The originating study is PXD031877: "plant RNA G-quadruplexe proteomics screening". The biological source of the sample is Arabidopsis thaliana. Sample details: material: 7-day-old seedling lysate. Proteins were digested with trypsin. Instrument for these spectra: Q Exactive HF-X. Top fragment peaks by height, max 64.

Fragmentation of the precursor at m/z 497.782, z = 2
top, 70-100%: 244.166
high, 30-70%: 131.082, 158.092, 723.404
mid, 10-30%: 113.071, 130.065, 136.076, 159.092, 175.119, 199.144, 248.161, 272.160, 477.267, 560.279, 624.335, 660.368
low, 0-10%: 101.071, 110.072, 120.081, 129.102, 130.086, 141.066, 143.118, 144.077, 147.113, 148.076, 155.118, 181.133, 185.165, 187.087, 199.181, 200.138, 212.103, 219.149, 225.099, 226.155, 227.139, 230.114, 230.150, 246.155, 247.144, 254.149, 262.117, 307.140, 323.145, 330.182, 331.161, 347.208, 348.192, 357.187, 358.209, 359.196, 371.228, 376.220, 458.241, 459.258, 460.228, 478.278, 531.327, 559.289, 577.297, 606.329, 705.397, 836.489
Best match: [Carbamidomethyl]-TIVFTQTK [fairly high, 85%]
Bonds covered: 7 of 7
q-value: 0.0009
Neutral mass: 993.549 Da
Annotated peaks: 101.071: Imm-Q; 120.081: Imm-F; 129.102: y1-H2O; 130.086: y1-NH3; 131.082: a1; 147.113: y1; 212.103: int. TQ-H2O; 219.149: int. VF-CO; 230.114: int. TQ; 230.150: y2-H2O; 244.166: a2; 247.144: int. VF; 248.161: y2; 254.149: b2-H2O; 272.160: b2; 330.182: int. VFT-H2O; 331.161: int. TQT; 348.192: int. VFT; 358.209: y3-H2O; 359.196: y3-NH3; 371.228: b3; 376.220: y3; 459.258: y4-H2O; 477.267: y4; 606.329: y5-H2O; 624.335: y5; 705.397: y6-H2O; 723.404: y6; 836.489: y7